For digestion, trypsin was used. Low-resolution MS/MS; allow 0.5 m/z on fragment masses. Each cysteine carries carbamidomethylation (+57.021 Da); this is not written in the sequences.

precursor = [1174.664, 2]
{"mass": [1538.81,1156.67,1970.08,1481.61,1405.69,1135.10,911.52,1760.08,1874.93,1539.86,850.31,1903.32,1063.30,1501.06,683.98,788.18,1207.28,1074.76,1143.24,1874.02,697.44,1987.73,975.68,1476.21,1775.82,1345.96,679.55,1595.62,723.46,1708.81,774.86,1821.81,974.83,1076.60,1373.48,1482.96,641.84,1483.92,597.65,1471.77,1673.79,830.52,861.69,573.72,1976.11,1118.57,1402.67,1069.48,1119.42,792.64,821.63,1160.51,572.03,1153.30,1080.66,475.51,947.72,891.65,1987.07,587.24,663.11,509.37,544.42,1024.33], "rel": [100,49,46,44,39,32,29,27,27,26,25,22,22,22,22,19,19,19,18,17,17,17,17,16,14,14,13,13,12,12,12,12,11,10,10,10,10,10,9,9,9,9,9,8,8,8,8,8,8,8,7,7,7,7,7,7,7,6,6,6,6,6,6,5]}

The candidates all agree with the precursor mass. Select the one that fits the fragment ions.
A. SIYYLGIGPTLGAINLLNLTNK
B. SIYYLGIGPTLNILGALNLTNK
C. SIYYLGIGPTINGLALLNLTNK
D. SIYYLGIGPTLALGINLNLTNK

B = SIYYLGIGPTLNILGALNLTNK.

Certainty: high
Assignments:
830.52 → y8
1481.61 → y14
1538.81 → y15
1708.81 → y17
1821.81 → y18
911.52 → y18^2+
1074.76 → y20^2+
697.44 → b6
1405.69 → b13
1760.08 → b17
1874.02 → b18
1987.07 → b19
683.98 → y13-18^2+
509.37 → b4-18
1160.51 → b11-18
1970.08 → b19-17
1539.86 → y15 isotope